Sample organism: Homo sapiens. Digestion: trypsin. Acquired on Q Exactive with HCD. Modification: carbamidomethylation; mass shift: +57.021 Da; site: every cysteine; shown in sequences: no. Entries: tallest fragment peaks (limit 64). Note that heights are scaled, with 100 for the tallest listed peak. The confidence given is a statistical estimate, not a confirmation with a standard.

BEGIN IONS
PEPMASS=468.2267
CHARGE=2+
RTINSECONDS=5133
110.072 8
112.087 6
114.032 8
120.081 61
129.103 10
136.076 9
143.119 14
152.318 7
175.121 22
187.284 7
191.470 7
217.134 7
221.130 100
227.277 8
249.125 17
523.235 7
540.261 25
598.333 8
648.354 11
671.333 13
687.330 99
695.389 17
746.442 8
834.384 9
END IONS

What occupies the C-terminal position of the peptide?
That is arginine (R).

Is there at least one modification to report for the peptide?
Yes, it bears oxidation on M3.

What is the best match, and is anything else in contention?
1) TFM[+15.9949]DHLR (confidence 0.85)

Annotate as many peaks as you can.
imm H (110.072), imm R-NH3 (112.087), imm F (120.081), y1+ (175.121), a2+ (221.130), b2+ (249.125), y5+ (687.330), y6+ (834.384)